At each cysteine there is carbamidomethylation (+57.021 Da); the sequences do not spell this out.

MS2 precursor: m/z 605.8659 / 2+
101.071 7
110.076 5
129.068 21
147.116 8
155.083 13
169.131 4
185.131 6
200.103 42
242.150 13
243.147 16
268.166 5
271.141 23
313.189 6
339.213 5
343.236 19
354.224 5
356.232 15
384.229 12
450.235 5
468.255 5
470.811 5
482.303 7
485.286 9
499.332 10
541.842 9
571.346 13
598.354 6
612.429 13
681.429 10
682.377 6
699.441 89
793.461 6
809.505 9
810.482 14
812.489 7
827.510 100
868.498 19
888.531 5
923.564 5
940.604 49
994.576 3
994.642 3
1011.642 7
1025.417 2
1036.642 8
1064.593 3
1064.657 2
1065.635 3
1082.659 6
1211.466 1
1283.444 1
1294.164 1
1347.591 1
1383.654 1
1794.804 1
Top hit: GAAALQSLRPVK
Reliability: near certain, 99%
Modifications: none
Elemental formula: C53H95N17O15
Precursor error: -1.7 ppm
Matched intensity: 83%
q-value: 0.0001
Observed mass: 1209.717 Da
Residues whose order the peaks leave open: G1-A2, P10-V11
Peak labels: 101.071 = a2, 129.068 = b2, 147.116 = y1, 185.131 = int AL, 200.103 = b3, 242.150 = int LQ, 243.147 = a4, 271.141 = b4, 313.189 = int ALQ, 343.236 = y3, 356.232 = a5, 384.229 = b5, 470.811 = y8++, 482.303 = y4-NH3, 485.286 = int QSLR, 499.332 = y4, 541.842 = y10++, 612.429 = y5, 681.429 = y6-H2O, 699.441 = y6, 809.505 = y7-H2O, 810.482 = y7-NH3, 827.510 = y7, 868.498 = b9, 923.564 = y8-NH3, 940.604 = y8, 1011.642 = y9, 1064.657 = y10-H2O, 1065.635 = y10-NH3, 1082.659 = y10

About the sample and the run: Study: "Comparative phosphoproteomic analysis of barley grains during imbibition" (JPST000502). Experimental condition: organism: Hordeum vulgare; strain: Golden Promise; material: embryo; extract: phosphopeptide enrichment (HAMMOC, titania). Digested with trypsin. The experiment used TripleTOF 5600 as its mass spectrometer.